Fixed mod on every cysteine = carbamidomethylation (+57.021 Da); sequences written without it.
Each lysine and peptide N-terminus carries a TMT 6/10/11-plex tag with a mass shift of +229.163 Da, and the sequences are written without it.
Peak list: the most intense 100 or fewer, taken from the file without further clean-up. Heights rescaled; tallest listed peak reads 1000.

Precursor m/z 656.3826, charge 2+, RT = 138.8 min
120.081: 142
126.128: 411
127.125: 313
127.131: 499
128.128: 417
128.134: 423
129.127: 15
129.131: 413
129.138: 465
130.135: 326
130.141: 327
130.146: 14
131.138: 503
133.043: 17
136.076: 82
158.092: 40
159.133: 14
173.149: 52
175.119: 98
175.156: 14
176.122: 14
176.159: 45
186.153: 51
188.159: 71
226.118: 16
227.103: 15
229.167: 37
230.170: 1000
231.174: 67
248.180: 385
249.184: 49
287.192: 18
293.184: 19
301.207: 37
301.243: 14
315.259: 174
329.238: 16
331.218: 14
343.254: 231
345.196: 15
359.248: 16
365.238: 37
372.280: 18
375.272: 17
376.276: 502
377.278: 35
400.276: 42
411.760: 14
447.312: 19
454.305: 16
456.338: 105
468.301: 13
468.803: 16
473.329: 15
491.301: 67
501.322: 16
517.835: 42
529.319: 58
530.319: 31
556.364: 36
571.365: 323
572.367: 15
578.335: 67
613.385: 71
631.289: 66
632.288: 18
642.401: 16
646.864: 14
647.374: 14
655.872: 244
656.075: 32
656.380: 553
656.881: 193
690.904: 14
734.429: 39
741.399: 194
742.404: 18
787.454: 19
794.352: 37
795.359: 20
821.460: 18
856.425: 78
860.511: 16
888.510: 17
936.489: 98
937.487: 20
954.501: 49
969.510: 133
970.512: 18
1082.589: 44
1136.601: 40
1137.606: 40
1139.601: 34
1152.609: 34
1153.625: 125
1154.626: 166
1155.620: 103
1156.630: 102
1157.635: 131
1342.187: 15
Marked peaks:
| m/z | ion |
|---|---|
| 126.128 | reporter |
| 127.125 | reporter |
| 127.131 | reporter |
| 128.128 | reporter |
| 128.134 | reporter |
| 129.127 | reporter |
| 129.131 | reporter |
| 129.138 | reporter |
| 130.135 | reporter |
| 130.141 | reporter |
| 130.146 | reporter |
| 131.138 | reporter |
| 136.076 | Imm-Y |
| 230.170 | whole tag |
| 231.174 | whole tag isotope |
| 315.259 | a1+ |
| 343.254 | b1+ |
| 359.248 | y1-NH3+ |
| 376.276 | y1+ |
| 377.278 | y1+ isotope |
| 456.338 | b2+ |
| 491.301 | y2+ |
| 571.365 | b3+ |
| 572.367 | b3+ isotope |
| 578.335 | y3+ |
| 647.374 | precursor-H2O++ |
| 656.380 | precursor++ |
| 656.881 | precursor++ isotope |
| 734.429 | b4+ |
| 741.399 | y4+ |
| 742.404 | y4+ isotope |
| 821.460 | b5+ |
| 856.425 | y5+ |
| 936.489 | b6+ |
| 937.487 | b6+ isotope |
| 969.510 | y6+ |
| 970.512 | y6+ isotope |
Top hit: ILDYSDK
Probability: 99%
Modifications: only the fixed ones; Molecular formula: C54[13C]8H100N10[15N]2O18; Explained intensity: 73%; Bond coverage: 6 of 6; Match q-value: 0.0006; Neutral mass: 1310.751 Da; Residues the ladder does not order: none

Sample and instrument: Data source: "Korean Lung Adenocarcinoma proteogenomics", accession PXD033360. This one is from Homo sapiens. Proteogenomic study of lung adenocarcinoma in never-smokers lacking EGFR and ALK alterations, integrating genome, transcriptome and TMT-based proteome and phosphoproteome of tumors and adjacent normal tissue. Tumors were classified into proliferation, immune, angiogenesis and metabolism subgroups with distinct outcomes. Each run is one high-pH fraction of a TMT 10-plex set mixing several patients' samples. Conditions of this sample: material: lung tissue; clinical group: never-smoker lung adenocarcinoma without EGFR or ALK alteration; extract: tryptic peptides, high-pH reversed-phase fraction, global proteome; fraction: 23. The digestion used trypsin. For these measurements the instrument was Q Exactive and fragmentation was done by HCD.